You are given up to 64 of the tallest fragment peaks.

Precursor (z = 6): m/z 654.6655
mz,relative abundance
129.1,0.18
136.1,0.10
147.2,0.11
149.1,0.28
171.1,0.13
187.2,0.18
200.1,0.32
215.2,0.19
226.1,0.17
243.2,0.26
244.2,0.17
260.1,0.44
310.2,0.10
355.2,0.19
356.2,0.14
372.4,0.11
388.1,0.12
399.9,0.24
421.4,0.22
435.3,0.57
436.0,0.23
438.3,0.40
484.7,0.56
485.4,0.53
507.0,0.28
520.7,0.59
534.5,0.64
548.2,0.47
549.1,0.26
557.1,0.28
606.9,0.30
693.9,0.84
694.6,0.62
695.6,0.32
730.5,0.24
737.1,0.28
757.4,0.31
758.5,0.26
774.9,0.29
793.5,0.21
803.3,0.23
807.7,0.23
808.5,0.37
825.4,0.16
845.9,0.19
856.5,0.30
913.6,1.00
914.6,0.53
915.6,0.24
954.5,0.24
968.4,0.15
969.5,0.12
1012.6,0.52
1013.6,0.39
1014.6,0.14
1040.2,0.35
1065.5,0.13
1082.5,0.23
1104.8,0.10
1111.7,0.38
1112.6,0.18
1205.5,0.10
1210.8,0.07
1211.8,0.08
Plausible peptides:
1) MQQENM[Oxidation]KPQEQLTLEPYERDHAVVVGVYRPPPK (secure)
Matched intensity: 43%
Observed mass: 3921.949 Da
Annotation:
147.2	y1
244.2	y2
171.1	y3++
438.3	y4
757.4	y6
856.5	y7
913.6	y8
1012.6	y9
507.0	y9++
1111.7	y10
1210.8	y11
1040.2	y18++
693.9	y18+++
1104.8	y19++
737.1	y19+++
1211.8	y21++
260.1	b2
388.1	b3
129.1	y1-H2O
226.1	y2-H2O
243.2	b2-NH3
845.9	y22+++ or y15++
136.1	imm(Y)
914.6	y8 isotope
1013.6	y9 isotope
1112.6	y10 isotope

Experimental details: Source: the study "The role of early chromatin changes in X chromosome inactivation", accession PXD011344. Sample from Mus musculus. Sample conditions: strain: TX1072 female embryonic stem cell line or derived clone; material: embryonic stem cell nuclear extract; extract: anti-FLAG immunoprecipitation, on-bead digest. Proteins were subjected to digestion with trypsin. Spectra from Orbitrap Fusion, fragmentation method HCD. Fragment tolerance: 0.5 m/z.